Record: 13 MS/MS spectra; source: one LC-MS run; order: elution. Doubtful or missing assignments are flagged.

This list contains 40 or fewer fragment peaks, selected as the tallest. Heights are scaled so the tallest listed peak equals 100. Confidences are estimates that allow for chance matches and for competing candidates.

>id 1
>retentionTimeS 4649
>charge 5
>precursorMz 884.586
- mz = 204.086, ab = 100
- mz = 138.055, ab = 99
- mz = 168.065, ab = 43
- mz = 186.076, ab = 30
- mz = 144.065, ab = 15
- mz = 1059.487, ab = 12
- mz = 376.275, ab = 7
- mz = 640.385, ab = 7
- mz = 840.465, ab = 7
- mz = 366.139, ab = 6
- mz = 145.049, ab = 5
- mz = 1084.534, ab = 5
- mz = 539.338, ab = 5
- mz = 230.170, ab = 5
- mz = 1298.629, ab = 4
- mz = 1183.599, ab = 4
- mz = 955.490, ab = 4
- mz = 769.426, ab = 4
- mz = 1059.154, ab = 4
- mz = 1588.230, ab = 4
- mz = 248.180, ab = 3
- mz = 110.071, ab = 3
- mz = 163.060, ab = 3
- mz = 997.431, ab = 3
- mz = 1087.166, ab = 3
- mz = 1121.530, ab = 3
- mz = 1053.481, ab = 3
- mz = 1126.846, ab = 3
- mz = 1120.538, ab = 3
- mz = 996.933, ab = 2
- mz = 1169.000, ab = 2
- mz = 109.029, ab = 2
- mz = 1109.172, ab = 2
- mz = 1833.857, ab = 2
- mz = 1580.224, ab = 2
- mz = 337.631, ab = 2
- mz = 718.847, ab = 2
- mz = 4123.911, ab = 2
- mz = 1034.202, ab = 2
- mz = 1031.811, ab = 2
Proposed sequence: not identified
Precursor neutral mass: 4417.894 Da

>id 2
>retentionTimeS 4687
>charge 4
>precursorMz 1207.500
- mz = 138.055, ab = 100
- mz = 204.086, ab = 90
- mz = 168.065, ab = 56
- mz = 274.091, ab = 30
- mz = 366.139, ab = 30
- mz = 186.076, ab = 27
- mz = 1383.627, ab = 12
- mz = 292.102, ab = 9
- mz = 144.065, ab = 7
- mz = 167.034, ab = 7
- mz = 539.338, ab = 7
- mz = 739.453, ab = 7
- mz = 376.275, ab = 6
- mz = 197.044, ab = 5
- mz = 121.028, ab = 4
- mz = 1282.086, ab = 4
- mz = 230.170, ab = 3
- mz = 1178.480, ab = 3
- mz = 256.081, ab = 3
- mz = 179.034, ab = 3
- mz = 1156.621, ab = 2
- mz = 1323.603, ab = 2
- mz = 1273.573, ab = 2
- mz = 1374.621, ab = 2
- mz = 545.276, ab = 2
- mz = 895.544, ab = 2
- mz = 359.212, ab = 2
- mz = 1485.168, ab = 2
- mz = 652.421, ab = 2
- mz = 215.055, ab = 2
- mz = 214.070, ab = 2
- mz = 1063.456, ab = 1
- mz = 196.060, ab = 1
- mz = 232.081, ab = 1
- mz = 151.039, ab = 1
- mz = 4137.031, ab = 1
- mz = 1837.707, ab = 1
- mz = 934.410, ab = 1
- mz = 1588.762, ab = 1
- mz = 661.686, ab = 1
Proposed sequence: [TMT6plex]-EGETC[Carbamidomethyl]GAEDNDTC[Carbamidomethyl]GVSLYK[TMT6plex] carrying about 2264 Da of N-glycan of unsettled composition [90%]
Precursor neutral mass: 4825.971 Da
Annotated peaks: 138.055 (HexNAc fragment), 144.065 (HexNAc fragment), 168.065 (HexNAc-2H2O), 186.076 (HexNAc-H2O), 204.086 (HexNAc), 230.170 (cleaved tag), 359.212 (b1), 366.139 (HexHexNAc), 376.275 (y1), 539.338 (y2), 545.276 (b3), 652.421 (y3), 739.453 (y4), 895.544 (y6), 934.410 (b7), 1063.456 (b8), 1156.621 (y8), 1178.480 (b9), 1282.086 (Y0²⁺), 1383.627 (Y1²⁺), 1485.168 (Y2²⁺)

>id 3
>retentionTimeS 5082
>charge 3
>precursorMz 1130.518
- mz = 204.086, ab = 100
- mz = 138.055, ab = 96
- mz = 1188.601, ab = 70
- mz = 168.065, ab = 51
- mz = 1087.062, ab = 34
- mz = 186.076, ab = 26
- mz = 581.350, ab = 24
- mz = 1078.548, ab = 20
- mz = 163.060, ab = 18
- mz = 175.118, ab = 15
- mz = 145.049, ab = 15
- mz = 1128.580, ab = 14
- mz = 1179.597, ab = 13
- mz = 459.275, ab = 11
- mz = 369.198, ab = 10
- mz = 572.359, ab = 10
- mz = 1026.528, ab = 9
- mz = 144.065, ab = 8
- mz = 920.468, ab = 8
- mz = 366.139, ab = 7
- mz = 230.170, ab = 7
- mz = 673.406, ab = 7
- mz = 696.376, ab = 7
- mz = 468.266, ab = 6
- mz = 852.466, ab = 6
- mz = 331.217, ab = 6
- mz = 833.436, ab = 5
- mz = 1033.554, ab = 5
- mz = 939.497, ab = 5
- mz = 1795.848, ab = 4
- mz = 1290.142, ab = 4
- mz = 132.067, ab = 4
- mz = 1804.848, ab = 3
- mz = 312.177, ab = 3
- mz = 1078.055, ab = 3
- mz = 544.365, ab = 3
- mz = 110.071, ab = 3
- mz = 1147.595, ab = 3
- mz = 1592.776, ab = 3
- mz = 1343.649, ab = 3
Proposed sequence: [TMT6plex]-TQLTC[Carbamidomethyl]SLN[Glycan:HexNAc2Hex5]SSGVDIVGHR [90%]
Monoisotopic mass: 3388.5389 Da; Share of listed intensity explained: 85%; Precursor neutral mass: 3388.532 Da
Annotated peaks: 110.071 (imm H), 138.055 (HexNAc fragment), 144.065 (HexNAc fragment), 168.065 (HexNAc-2H2O), 175.118 (y1), 186.076 (HexNAc-H2O), 204.086 (HexNAc), 230.170 (cleaved tag), 312.177 (y2), 331.217 (b1), 366.139 (HexHexNAc), 369.198 (y3), 459.275 (b2), 468.266 (y4), 544.365 (a3), 572.359 (b3), 581.350 (y5), 673.406 (b4), 696.376 (y6), 833.436 (b5), 852.466 (y8), 920.468 (b6), 939.497 (y9), 1026.528 (y10), 1033.554 (b7), 1087.062 (Y0²⁺), 1147.595 (b8), 1188.601 (Y1²⁺), 1290.142 (Y2²⁺), 1592.776 (b13)

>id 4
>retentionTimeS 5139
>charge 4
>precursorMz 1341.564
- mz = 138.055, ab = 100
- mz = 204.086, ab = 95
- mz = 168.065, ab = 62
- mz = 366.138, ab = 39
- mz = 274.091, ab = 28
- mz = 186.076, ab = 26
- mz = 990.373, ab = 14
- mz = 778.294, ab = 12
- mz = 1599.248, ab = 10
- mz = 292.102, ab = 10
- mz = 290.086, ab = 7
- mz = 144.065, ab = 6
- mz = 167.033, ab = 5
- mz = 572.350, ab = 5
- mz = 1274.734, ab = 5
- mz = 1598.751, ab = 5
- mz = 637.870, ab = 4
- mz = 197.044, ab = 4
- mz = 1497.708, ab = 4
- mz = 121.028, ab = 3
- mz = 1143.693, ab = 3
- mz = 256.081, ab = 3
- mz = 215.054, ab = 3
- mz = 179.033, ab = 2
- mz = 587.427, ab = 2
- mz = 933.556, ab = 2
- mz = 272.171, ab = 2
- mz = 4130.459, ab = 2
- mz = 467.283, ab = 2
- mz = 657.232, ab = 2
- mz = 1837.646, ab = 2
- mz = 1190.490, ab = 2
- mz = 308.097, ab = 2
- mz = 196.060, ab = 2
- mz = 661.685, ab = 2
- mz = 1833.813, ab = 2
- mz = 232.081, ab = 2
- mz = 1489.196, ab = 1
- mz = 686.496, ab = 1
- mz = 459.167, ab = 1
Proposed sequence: not identified
Precursor neutral mass: 5362.227 Da

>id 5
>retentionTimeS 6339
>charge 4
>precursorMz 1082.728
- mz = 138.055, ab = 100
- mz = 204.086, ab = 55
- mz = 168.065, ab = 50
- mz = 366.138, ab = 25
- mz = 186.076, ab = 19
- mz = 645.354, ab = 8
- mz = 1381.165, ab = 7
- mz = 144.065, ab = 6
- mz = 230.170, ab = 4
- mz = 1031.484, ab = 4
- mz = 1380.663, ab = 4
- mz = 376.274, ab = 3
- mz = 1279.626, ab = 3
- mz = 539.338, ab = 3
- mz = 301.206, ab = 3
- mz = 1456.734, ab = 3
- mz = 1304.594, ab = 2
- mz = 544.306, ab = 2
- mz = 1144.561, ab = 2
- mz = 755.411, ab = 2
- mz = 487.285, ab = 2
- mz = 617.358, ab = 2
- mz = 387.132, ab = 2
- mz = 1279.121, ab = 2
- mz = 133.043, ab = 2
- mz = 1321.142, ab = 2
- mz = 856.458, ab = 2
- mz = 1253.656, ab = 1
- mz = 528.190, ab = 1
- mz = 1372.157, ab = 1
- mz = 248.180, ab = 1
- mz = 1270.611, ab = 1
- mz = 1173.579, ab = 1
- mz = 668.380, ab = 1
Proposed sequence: [TMT6plex]-AWGTPC[Carbamidomethyl]ELC[Carbamidomethyl]PSVNTSEYK[TMT6plex] carrying about 1769 Da of N-glycan of unsettled composition, taking the precursor as the M+2 isotope peak [90%]
Precursor neutral mass: 4326.883 Da
Annotated peaks: 133.043 (imm C(cam)), 138.055 (HexNAc fragment), 144.065 (HexNAc fragment), 168.065 (HexNAc-2H2O), 186.076 (HexNAc-H2O), 204.086 (HexNAc), 230.170 (cleaved tag), 301.206 (b1), 366.138 (HexHexNAc), 376.274 (y1), 387.132 (PC[Carbamidomethyl]E internal), 487.285 (b2), 528.190 (Hex2HexNAc), 539.338 (y2), 544.306 (b3), 617.358 (a4), 645.354 (b4), 668.380 (y3), 755.411 (y4), 856.458 (y5), 1031.484 (b7), 1144.561 (b8), 1253.656 (y9), 1279.121 (Y0²⁺), 1279.626 (Y0²⁺ isotope), 1304.594 (b9), 1380.663 (Y1²⁺), 1381.165 (Y1²⁺ isotope)

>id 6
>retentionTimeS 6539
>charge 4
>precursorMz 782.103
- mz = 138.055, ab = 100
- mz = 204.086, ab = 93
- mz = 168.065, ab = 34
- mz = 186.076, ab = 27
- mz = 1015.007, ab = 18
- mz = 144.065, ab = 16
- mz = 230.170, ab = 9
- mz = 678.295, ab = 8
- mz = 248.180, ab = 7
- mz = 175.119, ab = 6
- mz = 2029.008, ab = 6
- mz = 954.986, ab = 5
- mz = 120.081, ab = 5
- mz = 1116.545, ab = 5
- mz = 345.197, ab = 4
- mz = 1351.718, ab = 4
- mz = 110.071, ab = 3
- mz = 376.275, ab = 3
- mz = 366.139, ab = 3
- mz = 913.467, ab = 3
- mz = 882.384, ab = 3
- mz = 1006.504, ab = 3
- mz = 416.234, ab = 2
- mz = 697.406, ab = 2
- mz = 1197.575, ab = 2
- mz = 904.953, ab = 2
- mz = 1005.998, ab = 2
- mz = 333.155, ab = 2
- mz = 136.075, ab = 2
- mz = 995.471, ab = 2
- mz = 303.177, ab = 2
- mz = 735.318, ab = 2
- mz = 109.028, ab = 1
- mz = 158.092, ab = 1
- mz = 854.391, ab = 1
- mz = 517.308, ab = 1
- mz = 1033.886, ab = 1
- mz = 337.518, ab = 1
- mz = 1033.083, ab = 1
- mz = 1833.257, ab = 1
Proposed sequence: [TMT6plex]-DMSDGFISN[Glycan:HexNAc4Hex3]LTIQR with an M+1 precursor [90%]
Monoisotopic mass: 3123.4003 Da; Share of listed intensity explained: 89%; Precursor neutral mass: 3124.383 Da (M+1 peak)
Annotated peaks: 120.081 (imm F), 138.055 (HexNAc fragment), 144.065 (HexNAc fragment), 158.092 (y1-NH3), 168.065 (HexNAc-2H2O), 175.119 (y1), 186.076 (HexNAc-H2O), 204.086 (HexNAc), 230.170 (cleaved tag), 303.177 (y2), 345.197 (b1), 366.139 (HexHexNAc), 416.234 (y7²⁺), 517.308 (y4), 678.295 (b4), 735.318 (b5), 854.391 (a6), 882.384 (b6), 913.467 (Y0²⁺), 995.471 (b7), 1015.007 (Y1²⁺), 1116.545 (Y2²⁺), 1197.575 (Y3²⁺), 2029.008 (Y1)

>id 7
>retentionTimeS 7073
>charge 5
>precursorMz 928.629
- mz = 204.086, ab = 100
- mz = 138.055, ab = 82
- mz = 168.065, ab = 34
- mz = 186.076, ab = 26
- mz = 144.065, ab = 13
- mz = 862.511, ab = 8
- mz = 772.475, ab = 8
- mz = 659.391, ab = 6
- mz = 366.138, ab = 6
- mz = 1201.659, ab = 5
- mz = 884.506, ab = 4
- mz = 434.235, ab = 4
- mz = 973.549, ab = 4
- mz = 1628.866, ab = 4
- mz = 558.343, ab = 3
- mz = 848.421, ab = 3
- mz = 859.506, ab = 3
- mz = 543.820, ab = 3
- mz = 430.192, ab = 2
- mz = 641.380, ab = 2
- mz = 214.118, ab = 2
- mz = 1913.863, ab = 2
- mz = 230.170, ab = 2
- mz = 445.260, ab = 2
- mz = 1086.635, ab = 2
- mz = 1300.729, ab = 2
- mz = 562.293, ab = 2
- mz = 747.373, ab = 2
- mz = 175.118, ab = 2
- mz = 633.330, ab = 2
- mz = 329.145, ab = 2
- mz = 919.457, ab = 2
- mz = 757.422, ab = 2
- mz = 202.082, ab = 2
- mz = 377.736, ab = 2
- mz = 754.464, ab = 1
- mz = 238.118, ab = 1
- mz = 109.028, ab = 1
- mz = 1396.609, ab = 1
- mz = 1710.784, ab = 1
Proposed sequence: not identified
Precursor neutral mass: 4638.109 Da

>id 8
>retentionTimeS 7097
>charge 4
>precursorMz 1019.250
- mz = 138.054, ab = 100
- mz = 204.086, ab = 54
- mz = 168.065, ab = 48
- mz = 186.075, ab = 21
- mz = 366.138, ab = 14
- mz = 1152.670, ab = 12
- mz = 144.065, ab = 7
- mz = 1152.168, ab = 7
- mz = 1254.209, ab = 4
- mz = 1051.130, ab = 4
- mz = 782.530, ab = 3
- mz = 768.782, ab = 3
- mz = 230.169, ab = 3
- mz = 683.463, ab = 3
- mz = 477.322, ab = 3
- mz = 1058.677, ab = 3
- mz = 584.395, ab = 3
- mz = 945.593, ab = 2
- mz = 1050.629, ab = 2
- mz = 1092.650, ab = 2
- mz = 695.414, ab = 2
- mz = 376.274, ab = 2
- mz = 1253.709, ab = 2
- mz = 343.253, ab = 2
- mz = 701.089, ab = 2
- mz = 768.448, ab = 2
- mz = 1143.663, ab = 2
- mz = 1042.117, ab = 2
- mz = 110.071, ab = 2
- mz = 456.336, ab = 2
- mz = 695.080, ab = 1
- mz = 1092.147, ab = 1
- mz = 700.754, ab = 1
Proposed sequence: [TMT6plex]-LLQVVYLHSNNITK[TMT6plex] with an N-glycan of about 1972 Da, composition not settled, taking the precursor as the M+2 isotope peak [90%]
Precursor neutral mass: 4072.971 Da
Annotated peaks: 110.071 (imm H), 138.054 (HexNAc fragment), 144.065 (HexNAc fragment), 168.065 (HexNAc-2H2O), 186.075 (HexNAc-H2O), 204.086 (HexNAc), 230.169 (cleaved tag), 343.253 (b1), 366.138 (HexHexNAc), 376.274 (y1), 456.336 (b2), 477.322 (y2), 584.395 (b3), 683.463 (b4), 700.754 (Y0³⁺), 701.089 (Y0³⁺ isotope), 768.448 (Y1³⁺), 768.782 (Y1³⁺ isotope), 782.530 (b5), 945.593 (b6), 1050.629 (Y0²⁺), 1051.130 (Y0²⁺ isotope), 1058.677 (b7), 1152.168 (Y1²⁺), 1152.670 (Y1²⁺ isotope), 1253.709 (Y2²⁺), 1254.209 (Y2²⁺ isotope)

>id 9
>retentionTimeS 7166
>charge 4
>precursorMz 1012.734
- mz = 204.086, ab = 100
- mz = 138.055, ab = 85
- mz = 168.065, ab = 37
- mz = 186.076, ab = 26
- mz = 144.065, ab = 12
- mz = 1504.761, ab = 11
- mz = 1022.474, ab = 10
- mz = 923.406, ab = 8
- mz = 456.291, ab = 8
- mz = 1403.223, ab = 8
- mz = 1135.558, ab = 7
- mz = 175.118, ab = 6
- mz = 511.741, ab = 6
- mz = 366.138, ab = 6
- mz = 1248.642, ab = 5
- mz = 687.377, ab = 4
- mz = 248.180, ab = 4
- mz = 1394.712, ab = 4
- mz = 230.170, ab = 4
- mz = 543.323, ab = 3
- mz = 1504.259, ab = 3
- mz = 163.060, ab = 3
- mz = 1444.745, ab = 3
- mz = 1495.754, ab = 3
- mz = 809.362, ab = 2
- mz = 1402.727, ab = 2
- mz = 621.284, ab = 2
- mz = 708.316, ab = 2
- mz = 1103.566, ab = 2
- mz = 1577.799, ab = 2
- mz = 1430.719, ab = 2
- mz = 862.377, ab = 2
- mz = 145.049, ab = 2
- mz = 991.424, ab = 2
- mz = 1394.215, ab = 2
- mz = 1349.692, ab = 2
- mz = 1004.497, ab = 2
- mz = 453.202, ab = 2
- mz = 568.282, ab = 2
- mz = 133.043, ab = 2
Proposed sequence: [TMT6plex]-GC[Carbamidomethyl]SSSTNVLLTLDNNVVNGSSPAIR carrying about 1241 Da of N-glycan of unsettled composition, taking the precursor as the M+2 isotope peak [90%]
Precursor neutral mass: 4046.907 Da
Annotated peaks: 133.043 (imm C(cam)), 138.055 (HexNAc fragment), 144.065 (HexNAc fragment), 168.065 (HexNAc-2H2O), 175.118 (y1), 186.076 (HexNAc-H2O), 204.086 (HexNAc), 230.170 (cleaved tag), 366.138 (HexHexNAc), 456.291 (y4), 543.323 (y5), 621.284 (b4), 687.377 (y7), 708.316 (b5), 809.362 (b6), 923.406 (b7), 1022.474 (b8), 1135.558 (b9), 1248.642 (b10), 1349.692 (b11), 1402.727 (Y0²⁺), 1403.223 (Y0²⁺ isotope), 1504.259 (Y1²⁺), 1504.761 (Y1²⁺ isotope), 1577.799 (b13)

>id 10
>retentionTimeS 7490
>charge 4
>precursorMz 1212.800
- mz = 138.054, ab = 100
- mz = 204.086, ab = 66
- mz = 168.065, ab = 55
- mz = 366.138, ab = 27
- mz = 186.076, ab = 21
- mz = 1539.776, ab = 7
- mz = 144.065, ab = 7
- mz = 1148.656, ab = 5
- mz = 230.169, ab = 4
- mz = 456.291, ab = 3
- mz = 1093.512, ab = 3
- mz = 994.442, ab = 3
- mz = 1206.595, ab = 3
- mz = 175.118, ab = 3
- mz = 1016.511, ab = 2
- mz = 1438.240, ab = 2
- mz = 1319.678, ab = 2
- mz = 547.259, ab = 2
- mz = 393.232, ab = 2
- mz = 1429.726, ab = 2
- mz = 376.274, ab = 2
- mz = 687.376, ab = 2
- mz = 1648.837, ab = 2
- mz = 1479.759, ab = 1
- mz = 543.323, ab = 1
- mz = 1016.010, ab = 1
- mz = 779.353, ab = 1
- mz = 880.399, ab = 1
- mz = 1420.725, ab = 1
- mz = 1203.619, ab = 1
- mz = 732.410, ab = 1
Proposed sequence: no peptide assigned
Precursor neutral mass: 4847.171 Da

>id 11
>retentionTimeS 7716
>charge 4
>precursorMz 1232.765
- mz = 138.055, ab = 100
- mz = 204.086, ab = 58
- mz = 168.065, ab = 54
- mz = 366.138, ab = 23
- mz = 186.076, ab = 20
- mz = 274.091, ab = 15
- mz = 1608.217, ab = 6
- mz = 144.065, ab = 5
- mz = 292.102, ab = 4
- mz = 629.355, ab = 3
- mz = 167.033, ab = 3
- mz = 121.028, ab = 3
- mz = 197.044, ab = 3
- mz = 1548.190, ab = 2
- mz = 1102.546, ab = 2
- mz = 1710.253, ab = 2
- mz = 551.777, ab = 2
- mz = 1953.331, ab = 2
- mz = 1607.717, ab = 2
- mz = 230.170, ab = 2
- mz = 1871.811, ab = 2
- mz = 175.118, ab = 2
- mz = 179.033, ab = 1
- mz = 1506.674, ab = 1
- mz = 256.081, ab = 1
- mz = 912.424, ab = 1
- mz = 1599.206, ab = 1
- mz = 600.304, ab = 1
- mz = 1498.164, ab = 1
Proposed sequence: not identified
Precursor neutral mass: 4927.031 Da

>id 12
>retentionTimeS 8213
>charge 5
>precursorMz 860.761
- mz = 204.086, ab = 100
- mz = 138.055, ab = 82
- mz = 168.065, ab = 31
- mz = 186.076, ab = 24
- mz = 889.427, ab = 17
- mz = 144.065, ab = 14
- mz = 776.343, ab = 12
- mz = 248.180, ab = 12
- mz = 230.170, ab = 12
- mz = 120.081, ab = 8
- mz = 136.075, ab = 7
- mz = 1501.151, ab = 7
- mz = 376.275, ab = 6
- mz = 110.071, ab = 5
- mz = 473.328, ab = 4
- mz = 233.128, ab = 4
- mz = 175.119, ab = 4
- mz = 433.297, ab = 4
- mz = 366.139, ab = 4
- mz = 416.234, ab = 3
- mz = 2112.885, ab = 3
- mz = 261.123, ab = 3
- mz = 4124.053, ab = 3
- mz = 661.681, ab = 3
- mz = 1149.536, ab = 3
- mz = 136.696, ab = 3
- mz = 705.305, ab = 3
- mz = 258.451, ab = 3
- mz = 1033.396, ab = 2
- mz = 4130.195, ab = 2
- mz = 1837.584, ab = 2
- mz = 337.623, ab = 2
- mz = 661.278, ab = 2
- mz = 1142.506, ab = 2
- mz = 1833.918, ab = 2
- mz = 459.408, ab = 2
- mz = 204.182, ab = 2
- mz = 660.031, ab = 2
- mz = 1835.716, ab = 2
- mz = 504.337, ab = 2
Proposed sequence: unknown
Precursor neutral mass: 4298.769 Da

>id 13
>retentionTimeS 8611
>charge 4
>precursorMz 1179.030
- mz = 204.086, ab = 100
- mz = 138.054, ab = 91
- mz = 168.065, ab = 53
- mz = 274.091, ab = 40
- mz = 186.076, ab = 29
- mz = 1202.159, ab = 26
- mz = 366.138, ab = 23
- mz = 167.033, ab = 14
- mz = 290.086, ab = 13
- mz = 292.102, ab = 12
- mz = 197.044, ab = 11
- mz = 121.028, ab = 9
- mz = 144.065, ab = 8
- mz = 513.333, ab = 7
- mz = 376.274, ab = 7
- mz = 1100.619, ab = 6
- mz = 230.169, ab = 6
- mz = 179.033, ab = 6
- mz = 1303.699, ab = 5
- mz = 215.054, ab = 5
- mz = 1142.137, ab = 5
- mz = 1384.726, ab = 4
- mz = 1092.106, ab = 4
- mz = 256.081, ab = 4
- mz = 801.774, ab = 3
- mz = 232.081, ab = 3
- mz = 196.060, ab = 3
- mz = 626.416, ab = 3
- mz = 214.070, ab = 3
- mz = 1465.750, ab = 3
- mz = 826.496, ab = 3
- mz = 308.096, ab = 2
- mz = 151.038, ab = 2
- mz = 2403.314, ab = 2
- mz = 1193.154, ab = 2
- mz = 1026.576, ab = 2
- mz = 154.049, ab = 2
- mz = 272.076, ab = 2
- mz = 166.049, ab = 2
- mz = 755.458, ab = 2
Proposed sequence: [TMT6plex]-GLGFN[Glycan:HexNAc4Hex5NeuAc2NeuGc1]LTELAEAEIHK[TMT6plex] with an M+1 precursor [90%]
Monoisotopic mass: 4711.0933 Da; Share of listed intensity explained: 85%; Precursor neutral mass: 4712.091 Da (M+1 peak)
Annotated peaks: 138.054 (HexNAc fragment), 144.065 (HexNAc fragment), 168.065 (HexNAc-2H2O), 186.076 (HexNAc-H2O), 204.086 (HexNAc), 230.169 (cleaved tag), 274.091 (NeuAc-H2O), 290.086 (NeuGc-H2O), 292.102 (NeuAc), 308.096 (NeuGc), 366.138 (HexHexNAc), 376.274 (y1), 513.333 (y2), 626.416 (y3), 755.458 (y4), 801.774 (Y1³⁺), 826.496 (y5), 1026.576 (y7), 1100.619 (Y0²⁺), 1202.159 (Y1²⁺), 1303.699 (Y2²⁺), 1384.726 (Y3²⁺), 1465.750 (Y4²⁺), 2403.314 (Y1)

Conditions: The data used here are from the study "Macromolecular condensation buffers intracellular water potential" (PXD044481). The sample originates from Mus musculus. Recorded for this sample: material: primary lung fibroblasts; tmt channels: control, hypoosmotic, hyperosmotic, low temperature, high temperature (duplicates) mixed in one run. Enzyme used for proteolysis: trypsin. Instrument and fragmentation method: Q Exactive, HCD.